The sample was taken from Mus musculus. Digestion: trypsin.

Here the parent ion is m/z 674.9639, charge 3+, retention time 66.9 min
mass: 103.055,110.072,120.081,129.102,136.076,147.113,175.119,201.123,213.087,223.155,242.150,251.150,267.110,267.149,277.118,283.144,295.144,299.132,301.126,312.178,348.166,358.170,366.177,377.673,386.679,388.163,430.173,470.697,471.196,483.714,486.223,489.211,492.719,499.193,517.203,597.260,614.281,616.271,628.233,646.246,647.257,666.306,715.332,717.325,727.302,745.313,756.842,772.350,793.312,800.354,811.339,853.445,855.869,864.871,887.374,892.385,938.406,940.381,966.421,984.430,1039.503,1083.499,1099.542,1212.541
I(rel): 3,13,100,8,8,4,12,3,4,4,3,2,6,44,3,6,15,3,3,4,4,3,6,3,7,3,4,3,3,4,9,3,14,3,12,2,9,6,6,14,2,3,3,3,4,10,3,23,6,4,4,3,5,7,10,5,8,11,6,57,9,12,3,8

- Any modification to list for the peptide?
  Yes - propionamide on C14.

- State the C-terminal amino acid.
  Arginine (R).

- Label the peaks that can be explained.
  immonium H 110.072
immonium F 120.081
immonium Y 136.076
y1 175.119
int. PD 213.087
int. HE 267.110
a2 267.149
int. FE 277.118
b2 295.144
y4-NH3^2 299.132
y2 312.178
int. HEV-H2O 348.166
y5^2 358.170
int. HEV 366.177
y6-H2O^2 377.673
y6^2 386.679
int. SYH 388.163
int. YHE 430.173
b7^2 470.697
b7^2+i 471.196
y8-H2O^2 483.714
y3 486.223
y8^2 492.719
int. ESYH 517.203
y4-NH3 597.260
y4 614.281
y5 715.332
y12^2 756.842
y6 772.350
y13^2 800.354
b6 811.339
y14-H2O^2 855.869
y14^2 864.871
y7 887.374
y15^2 938.406
b7 940.381
y8-H2O 966.421
y8 984.430
y9 1083.499
y10 1212.541

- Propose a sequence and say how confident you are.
  FFESYHEVPDGTQC(pam)HR (0.90)

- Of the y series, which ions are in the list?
  y1, y2, y3, y4, y5, y6, y7, y8, y9, y10, y12, y13, y14 and y15.

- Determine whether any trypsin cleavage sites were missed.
  Missed cleavages: none.

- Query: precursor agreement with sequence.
  +0.4 ppm, based on a calculated m/z of 674.9636.